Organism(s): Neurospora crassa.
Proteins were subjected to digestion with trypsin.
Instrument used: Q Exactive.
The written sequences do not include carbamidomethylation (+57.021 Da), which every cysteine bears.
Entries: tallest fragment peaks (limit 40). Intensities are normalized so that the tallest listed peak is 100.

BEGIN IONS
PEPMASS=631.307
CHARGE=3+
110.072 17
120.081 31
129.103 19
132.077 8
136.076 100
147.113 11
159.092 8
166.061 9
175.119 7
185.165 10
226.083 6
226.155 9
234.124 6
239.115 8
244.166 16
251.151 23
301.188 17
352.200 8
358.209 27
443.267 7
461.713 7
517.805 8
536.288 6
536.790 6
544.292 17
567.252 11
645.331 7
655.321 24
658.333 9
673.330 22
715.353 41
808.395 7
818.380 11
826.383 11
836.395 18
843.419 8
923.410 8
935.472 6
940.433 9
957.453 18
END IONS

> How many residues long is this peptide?
Peptide length = 17 residues.

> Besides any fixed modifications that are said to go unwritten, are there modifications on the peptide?
No, nothing to report.

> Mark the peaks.
136.076,Y immonium
715.353,y7+
120.081,F immonium
358.209,y4+
655.321,b6-H2O+
251.151,b2+
673.330,b6+
129.103,y1-H2O+
957.453,y9+
836.395,b7+
544.292,y5+
110.072,H immonium
301.188,y3+
244.166,y2+
147.113,y1+
826.383,y8-NH3+
818.380,b7-H2O+
940.433,y9-NH3+
658.333,y6+
226.155,y2-H2O+
239.115,int. HT
352.200,b3+
159.092,W immonium
843.419,y8+
808.395,a7+
935.472,b8+

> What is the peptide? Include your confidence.
IHTSSFYVNQGNWGGPK (99%)

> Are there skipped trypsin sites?
Missed cleavages: none.